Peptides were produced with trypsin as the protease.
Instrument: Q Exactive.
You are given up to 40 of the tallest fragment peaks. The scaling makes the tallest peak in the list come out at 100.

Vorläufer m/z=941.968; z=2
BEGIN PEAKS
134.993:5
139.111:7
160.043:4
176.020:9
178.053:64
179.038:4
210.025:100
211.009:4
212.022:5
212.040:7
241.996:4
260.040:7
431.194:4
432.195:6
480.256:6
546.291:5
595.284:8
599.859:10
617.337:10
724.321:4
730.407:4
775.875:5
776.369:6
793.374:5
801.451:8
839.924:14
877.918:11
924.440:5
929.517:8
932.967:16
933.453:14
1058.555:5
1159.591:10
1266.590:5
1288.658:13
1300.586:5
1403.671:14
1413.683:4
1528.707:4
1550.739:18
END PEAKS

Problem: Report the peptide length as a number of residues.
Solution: The peptide is 16 residues long.

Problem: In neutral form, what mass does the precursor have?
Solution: M = (m/z − 1.00728) × 2 = 1881.921 Da.

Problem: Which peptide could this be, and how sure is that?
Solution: GFKFDETEQALANERK (prob. 99%)

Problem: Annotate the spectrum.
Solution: 1550.739 [y13] | 932.967 [p-H2O^2+] | 1403.671 [y12] | 839.924 [y14^2+] | 933.453 [p-NH3^2+] | 1288.658 [y11] | 1159.591 [y10] | 617.337 [y5] | 801.451 [y7] | 929.517 [y8] | 595.284 [b5] | 480.256 [b4] | 775.875 [y13^2+] | 546.291 [y4] | 1058.555 [y9] | 1266.590 [b11] | 724.321 [b6] | 730.407 [y6]